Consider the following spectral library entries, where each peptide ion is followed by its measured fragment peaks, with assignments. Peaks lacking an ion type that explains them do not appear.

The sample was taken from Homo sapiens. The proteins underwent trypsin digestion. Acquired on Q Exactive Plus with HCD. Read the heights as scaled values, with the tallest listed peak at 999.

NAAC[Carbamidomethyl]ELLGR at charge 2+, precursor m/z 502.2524
133.043 48 immonium C(cam)
158.092 296 a2
175.119 102 y1
186.087 359 b2
199.181 89 internal-LL-CO
227.177 47 internal-LL
232.141 144 y2
240.098 78 b3-NH3
257.124 120 b3
345.226 150 y3
458.310 227 y4
587.357 309 y5
747.383 790 y6
818.421 999 y7
Conf.: near certain

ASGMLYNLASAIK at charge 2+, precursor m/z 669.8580
129.102 108 y1-H2O
136.076 371 immonium Y
147.113 105 y1
159.076 93 b2
189.070 83 internal-GM
198.087 392 b3-H2O
216.098 163 b3
276.103 114 internal-SGM
302.151 75 internal-GML
319.144 97 a4
331.232 96 y3
347.137 122 b4
391.201 76 internal-LYN
418.268 196 y4
460.222 62 b5
489.305 176 y5
602.392 137 y6
716.441 302 y7
879.493 999 y8
992.582 537 y9
1180.644 124 y11
Conf.: near certain

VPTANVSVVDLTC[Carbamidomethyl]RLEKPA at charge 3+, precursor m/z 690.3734
169.133 161 a2
171.112 130 internal-PT-CO
187.108 999 y2
197.128 194 b2
199.107 190 internal-PT
298.175 89 b3
315.201 129 y3
384.187 120 internal-PTAN
483.257 176 b5
544.304 111 y9++
651.351 132 y11++
652.342 88 b7-NH3
657.350 200 y18+++
657.686 369 y18+++ isotope
744.396 187 y13++
744.900 281 y13++ isotope
886.468 116 y16++
886.976 225 y16++ isotope
936.996 127 y17++
937.505 267 y17++ isotope
974.501 125 y8
1087.584 141 y9
1202.625 101 y10
1301.690 312 y11
1302.688 321 y11 isotope
Conf.: near certain